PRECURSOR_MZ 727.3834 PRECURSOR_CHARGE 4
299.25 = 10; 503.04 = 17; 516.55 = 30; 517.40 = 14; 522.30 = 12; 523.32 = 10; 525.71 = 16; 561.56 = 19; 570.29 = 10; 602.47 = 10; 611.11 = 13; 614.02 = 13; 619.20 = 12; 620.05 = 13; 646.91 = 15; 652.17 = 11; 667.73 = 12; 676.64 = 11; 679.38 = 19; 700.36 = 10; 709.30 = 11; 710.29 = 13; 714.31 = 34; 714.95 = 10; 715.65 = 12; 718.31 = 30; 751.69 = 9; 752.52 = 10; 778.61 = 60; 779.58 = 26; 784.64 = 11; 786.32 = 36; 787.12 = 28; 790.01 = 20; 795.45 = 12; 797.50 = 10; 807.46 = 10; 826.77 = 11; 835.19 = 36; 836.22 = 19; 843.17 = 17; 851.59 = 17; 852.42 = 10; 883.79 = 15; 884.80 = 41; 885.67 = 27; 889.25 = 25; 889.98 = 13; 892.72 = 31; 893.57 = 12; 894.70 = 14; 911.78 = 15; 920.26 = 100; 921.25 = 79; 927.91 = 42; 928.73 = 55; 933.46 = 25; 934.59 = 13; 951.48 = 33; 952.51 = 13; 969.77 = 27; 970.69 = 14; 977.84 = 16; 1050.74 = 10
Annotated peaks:
516.55 y4
679.38 y5 +Y
807.46 y6 +Q
778.61 y13^2+
835.19 y14^2+ +L
884.80 y15^2+ +V
920.26 y16^2+ +A
620.05 b13^2+
676.64 b14^2+ +L
522.30 b5-H2O
969.77 y17^2+ or b10
1050.74 b21^2+ or b11-H2O
517.40 y4 iso1
Putative peptide: QILGQLDGGSVAVLPVIDSTNQYLLDR plus a sodium ion in place of a proton (+21.982 Da), site not determined, 0.40

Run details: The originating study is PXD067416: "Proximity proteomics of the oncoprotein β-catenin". Source organism: Homo sapiens. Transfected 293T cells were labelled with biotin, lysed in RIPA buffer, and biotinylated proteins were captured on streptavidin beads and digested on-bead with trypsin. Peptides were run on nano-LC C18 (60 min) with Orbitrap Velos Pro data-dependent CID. Recorded for this sample: strain: HEK293T; material: cells, streptavidin pull-down of biotinylated proteins; genotype: BioID-CTNNB1 fusion, transient; treatment: biotin; dose: 50 µM biotin; time: 18 h biotin labelling; medium: DMEM with 10% fetal bovine serum. The proteins underwent trypsin digestion. Spectra were acquired by CID fragmentation; the instrument was LTQ Orbitrap Velos. MS2 resolution: low (0.5 m/z tolerance).